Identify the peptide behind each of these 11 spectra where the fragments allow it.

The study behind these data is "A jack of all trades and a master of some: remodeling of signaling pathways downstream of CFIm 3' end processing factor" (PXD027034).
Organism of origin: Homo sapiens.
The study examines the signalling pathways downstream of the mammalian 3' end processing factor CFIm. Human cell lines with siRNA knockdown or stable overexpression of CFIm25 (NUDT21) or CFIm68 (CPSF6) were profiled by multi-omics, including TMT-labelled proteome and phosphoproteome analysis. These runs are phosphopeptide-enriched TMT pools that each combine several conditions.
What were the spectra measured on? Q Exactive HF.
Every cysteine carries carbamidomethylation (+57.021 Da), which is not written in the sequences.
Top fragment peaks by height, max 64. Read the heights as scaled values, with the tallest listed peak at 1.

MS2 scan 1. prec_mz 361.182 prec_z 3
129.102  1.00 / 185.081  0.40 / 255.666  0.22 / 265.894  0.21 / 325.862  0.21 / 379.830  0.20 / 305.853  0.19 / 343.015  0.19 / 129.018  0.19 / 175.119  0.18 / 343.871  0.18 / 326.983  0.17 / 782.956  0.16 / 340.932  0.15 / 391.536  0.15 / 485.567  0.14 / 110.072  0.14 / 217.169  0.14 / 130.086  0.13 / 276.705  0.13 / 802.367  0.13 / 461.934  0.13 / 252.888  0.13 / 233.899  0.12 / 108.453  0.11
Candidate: no confident match
Observed mass: 1080.524 Da

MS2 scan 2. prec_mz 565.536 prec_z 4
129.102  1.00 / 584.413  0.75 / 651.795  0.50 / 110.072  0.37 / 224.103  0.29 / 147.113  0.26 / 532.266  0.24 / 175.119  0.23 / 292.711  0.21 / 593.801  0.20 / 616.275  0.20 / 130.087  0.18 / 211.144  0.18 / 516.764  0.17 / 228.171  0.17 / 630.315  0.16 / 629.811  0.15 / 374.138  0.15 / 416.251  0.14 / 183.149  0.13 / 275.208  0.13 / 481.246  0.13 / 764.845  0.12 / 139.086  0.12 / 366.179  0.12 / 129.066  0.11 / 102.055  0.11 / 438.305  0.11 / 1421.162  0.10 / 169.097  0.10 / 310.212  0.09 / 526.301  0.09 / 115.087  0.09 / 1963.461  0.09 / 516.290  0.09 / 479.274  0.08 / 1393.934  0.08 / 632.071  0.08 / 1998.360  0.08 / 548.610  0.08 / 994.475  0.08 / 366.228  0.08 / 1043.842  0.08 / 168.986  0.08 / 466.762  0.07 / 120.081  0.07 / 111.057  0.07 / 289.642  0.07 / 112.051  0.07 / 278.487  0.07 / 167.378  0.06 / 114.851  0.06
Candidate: unassigned
Observed mass: 2258.115 Da

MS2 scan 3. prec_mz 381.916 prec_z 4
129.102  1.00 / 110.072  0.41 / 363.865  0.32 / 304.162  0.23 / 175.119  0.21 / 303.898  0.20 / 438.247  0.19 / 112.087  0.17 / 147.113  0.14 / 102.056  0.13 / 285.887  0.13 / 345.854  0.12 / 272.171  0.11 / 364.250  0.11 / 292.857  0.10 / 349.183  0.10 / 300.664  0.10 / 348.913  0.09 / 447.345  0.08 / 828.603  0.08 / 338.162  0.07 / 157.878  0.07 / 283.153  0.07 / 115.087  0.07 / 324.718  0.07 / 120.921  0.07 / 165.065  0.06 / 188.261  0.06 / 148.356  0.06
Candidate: none found
Observed mass: 1523.635 Da

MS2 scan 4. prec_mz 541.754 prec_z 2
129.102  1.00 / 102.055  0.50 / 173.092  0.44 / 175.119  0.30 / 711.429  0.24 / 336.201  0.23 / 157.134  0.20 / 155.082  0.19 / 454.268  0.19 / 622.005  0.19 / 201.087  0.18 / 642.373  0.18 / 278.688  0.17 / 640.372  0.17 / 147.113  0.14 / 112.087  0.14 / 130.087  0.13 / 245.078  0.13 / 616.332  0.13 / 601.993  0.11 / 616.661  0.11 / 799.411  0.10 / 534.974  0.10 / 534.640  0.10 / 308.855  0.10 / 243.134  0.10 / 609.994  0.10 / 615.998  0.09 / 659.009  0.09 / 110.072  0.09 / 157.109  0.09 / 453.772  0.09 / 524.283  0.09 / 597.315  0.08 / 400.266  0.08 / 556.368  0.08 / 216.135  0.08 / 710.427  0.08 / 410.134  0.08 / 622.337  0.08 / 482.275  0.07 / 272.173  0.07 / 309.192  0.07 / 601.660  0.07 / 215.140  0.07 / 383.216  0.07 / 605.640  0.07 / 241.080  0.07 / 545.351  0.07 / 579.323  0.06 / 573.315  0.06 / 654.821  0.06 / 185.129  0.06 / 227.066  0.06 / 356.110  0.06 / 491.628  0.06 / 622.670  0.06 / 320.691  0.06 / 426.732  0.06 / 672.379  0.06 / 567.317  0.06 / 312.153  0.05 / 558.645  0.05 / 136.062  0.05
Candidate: no peptide assigned
Observed mass: 1081.493 Da

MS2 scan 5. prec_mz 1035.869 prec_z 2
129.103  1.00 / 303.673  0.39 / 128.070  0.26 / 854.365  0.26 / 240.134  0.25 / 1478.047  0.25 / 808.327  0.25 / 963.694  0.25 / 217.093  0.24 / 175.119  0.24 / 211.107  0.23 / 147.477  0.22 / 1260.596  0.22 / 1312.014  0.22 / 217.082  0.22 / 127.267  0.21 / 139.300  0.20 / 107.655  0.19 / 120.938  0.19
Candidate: no confident match
Observed mass: 2069.723 Da

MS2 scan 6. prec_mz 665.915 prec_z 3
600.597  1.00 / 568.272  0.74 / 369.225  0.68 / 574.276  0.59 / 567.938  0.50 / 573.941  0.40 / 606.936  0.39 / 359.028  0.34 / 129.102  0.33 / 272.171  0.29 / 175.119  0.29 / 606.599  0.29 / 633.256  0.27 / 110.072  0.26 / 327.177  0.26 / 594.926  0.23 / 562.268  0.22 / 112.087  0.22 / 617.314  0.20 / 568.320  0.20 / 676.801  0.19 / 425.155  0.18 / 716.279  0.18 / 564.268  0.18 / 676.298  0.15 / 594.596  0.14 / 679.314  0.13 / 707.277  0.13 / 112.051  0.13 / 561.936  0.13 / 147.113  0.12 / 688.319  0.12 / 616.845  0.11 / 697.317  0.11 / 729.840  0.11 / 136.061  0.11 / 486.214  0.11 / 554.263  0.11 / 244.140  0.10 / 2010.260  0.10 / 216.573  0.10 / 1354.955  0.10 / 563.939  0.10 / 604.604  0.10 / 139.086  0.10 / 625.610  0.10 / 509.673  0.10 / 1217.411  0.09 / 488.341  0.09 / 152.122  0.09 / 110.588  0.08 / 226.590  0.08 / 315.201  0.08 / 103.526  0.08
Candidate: unidentified
Observed mass: 1994.723 Da

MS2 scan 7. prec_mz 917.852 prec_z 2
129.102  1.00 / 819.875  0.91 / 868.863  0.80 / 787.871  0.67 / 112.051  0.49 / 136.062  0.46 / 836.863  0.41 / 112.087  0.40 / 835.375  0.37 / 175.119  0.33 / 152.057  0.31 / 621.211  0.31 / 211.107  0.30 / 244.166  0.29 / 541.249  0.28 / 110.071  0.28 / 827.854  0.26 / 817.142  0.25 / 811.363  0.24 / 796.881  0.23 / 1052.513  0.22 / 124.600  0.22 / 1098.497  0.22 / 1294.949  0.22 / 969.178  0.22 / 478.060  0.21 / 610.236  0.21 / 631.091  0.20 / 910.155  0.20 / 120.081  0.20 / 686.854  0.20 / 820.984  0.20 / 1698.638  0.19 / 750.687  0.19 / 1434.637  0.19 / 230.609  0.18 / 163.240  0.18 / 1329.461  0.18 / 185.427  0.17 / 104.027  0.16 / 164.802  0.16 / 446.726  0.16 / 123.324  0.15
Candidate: none found
Observed mass: 1833.689 Da

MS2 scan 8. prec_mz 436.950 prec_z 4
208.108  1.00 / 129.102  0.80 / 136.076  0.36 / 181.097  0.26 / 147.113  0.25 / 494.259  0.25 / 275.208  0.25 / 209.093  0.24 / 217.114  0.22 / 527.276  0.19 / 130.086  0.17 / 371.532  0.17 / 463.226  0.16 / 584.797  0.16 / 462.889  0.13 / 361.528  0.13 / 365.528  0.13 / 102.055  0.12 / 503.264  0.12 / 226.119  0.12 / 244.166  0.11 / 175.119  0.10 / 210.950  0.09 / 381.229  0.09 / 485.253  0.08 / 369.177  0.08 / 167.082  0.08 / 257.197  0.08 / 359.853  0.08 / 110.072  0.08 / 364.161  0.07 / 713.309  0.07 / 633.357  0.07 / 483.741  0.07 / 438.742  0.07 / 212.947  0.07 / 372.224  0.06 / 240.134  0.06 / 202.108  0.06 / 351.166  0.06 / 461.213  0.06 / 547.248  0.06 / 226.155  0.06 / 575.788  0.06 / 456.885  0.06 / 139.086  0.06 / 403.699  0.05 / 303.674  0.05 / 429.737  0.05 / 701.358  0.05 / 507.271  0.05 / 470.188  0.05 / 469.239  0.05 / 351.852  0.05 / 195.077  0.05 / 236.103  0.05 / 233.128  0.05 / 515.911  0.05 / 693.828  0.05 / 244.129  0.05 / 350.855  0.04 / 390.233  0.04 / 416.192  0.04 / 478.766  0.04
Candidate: QPSS(+79.97)PYEDKDKDKK - 0.85; else QPS(+79.97)SPYEDKDKDKK - 0.15
Theoretical neutral mass: 1743.7717 Da; Observed mass: 1743.771 Da
Fragment ions (best match): 102.055 = immonium E | 129.102 = y1-H2O | 130.086 = y1-NH3 | 136.076 = immonium Y | 147.113 = y1 | 208.108 = b2-H2O | 209.093 = b2-NH3 | 226.119 = b2 | 244.129 = int(DK) | 257.197 = y2-H2O | 275.208 = y2 | 372.224 = y3-H2O | 381.229 = y6^2 | 390.233 = y3 | 429.737 = y7-H2O^2 | 438.742 = y7^2 | 494.259 = y8-H2O^2 | 503.264 = y8^2 | 575.788 = y9-H2O^2 | 584.797 = y9^2 | 633.357 = y5

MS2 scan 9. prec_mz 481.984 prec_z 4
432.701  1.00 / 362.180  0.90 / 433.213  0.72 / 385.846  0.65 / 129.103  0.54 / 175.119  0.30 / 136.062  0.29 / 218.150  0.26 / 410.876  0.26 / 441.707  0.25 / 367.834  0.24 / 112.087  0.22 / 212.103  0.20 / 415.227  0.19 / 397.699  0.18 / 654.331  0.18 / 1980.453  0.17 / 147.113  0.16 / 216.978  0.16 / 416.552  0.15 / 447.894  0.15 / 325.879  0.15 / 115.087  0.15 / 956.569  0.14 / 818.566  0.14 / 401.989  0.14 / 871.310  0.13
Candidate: unidentified
Observed mass: 1923.907 Da

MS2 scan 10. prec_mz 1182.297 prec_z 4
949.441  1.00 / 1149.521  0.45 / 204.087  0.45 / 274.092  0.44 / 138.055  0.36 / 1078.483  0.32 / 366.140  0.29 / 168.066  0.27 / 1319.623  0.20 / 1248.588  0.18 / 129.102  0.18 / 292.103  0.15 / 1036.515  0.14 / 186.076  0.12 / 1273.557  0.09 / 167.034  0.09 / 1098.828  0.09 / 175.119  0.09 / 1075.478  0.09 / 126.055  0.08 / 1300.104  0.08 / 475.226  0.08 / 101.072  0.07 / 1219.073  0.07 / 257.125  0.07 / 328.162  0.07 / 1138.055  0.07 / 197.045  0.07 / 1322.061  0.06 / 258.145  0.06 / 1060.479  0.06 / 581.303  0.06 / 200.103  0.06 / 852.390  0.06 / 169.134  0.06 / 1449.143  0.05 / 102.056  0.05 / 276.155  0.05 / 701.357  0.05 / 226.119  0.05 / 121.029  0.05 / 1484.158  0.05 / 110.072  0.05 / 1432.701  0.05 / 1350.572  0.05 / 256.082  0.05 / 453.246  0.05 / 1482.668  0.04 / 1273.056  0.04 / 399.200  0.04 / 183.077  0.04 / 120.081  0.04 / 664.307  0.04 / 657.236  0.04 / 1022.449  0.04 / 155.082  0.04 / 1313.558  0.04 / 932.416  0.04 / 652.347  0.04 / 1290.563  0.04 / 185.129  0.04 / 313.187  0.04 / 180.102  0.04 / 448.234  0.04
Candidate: unknown
Observed mass: 4725.159 Da

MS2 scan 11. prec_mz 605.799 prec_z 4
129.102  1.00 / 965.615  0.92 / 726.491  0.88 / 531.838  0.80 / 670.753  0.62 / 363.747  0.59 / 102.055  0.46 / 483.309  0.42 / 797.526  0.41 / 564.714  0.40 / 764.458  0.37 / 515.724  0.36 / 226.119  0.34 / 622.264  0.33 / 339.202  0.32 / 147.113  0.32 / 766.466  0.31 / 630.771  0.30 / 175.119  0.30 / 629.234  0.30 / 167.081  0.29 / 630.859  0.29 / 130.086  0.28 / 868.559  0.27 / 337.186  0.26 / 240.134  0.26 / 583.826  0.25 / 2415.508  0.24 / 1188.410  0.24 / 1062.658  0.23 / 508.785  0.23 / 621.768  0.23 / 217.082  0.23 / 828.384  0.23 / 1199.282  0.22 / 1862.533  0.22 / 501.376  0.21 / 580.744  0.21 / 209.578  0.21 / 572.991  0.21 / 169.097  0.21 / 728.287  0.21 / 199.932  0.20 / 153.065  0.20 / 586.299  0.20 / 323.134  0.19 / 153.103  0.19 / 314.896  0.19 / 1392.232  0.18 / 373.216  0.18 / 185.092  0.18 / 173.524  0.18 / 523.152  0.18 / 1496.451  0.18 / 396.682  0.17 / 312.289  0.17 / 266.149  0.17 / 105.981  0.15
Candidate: KRES(+79.97)ESESDETPPAAPQLIKK - 0.40; else KRESES(+79.97)ESDETPPAAPQLIKK - 0.35; else KRESESES(+79.97)DETPPAAPQLIKK - 0.25
Observed mass: 2419.167 Da
Fragment ions (best match): 102.055 = immonium E | 129.102 = y1-H2O | 130.086 = y1-NH3 | 147.113 = y1 | 169.097 = int(PA) | 217.082 = int(ES) | 226.119 = int(PQ) | 240.134 = int(PAA) | 266.149 = int(PPA) | 337.186 = int(PPAA) | 339.202 = int(PQL) | 363.747 = y6^2 | 483.309 = y9^2 | 501.376 = y4 | 515.724 = b9-H3PO4^2 | 531.838 = y10^2 | 564.714 = b9^2 | 629.234 = b10^2 | 630.771 = b11-H3PO4^2 | 670.753 = b11-H2O^2 | 726.491 = y6 | 728.287 = b12^2 | 797.526 = y7 | 828.384 = b7-H3PO4 | 868.559 = y8 | 965.615 = y9 | 1062.658 = y10